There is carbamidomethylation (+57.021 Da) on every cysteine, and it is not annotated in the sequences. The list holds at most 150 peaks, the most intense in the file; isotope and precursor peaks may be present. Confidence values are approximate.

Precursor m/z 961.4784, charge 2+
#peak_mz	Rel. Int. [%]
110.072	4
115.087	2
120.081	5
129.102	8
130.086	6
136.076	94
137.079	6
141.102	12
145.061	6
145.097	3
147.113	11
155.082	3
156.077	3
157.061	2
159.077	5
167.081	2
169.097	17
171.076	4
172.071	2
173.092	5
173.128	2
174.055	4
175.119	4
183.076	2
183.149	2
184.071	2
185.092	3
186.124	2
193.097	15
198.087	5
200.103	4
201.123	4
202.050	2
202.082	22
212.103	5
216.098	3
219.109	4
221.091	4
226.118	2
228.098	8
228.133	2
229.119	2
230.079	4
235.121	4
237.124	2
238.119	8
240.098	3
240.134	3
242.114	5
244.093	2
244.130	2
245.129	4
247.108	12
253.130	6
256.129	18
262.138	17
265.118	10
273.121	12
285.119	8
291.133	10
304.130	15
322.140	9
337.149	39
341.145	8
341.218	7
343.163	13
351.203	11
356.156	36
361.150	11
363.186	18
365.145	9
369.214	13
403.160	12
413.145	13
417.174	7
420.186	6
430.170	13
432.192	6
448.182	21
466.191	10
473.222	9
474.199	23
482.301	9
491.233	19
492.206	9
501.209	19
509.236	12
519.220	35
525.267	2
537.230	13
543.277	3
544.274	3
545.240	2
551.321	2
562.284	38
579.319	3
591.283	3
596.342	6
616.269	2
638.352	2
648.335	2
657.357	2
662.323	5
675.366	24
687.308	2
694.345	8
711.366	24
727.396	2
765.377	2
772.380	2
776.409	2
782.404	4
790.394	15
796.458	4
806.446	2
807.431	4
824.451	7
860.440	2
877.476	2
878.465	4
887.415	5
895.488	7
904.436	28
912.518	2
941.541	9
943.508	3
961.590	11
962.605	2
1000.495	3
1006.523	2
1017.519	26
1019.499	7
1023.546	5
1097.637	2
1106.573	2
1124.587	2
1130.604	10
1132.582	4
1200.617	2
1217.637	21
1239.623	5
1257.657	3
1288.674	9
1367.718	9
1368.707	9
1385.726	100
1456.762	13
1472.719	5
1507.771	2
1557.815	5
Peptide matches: {"SGGYTAPASLLNDIAQTDK": "99%"}
Chemical formula: C82H132N22O31
Matched intensity: 63%
Precursor neutral mass: 1920.942 Da
Fragment ions:
mz,ion
147.113,y1
262.138,y2
363.186,y3
562.284,y5
675.366,y6
790.394,y7
904.436,y8
1017.519,y9
1130.604,y10
1217.637,y11
1288.674,y12
1385.726,y13
1456.762,y14
1557.815,y15
145.061,b2
202.082,b3
365.145,b4
466.191,b5
537.230,b6
129.102,y1-H2O
130.086,y1-NH3
244.130,y2-H2O
544.274,y5-H2O
657.357,y6-H2O
772.380,y7-H2O
1200.617,y11-NH3
1367.718,y13-H2O
1368.707,y13-NH3
184.071,b3-H2O
448.182,b5-H2O
519.220,b6-H2O
616.269,b7-H2O
687.308,b8-H2O
337.149,a4
509.236,a6
141.102,int AP-CO
145.097,int TA-CO
155.082,int TA-H2O
159.077,int AS
169.097,int AP
173.092,int TA
173.128,int SL-CO
193.097,int GY-CO
200.103,int AQ
201.123,int SL
221.091,int GY
228.133,int LN
229.119,int DI
230.079,int ND
237.124,int YT-CO
238.119,int PAS-H2O
240.134,int APA
247.108,int YT-H2O
256.129,int PAS
265.118,int YT
304.130,int GYT-H2O
322.140,int GYT
341.218,int LLN
343.163,int LND
369.214,int PASL
482.301,int PASLL
596.342,int PASLLN
136.076,imm Y
137.079,imm Y 13C

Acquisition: Species listed for the study: Spodoptera frugiperda and Trichoplusia ni. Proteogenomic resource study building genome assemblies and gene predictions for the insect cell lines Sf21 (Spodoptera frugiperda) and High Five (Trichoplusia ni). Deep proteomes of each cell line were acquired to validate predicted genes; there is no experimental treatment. Recorded for this sample: strain: Sf21; material: cells; extract: tryptic peptides, high pH reversed-phase prefractionated; method: MaxQuant Andromeda peak list, HCD FTMS. Peptides were generated by digestion with trypsin. Fragment m/z values are singly charged equivalents where a charge could be assigned, and as recorded otherwise.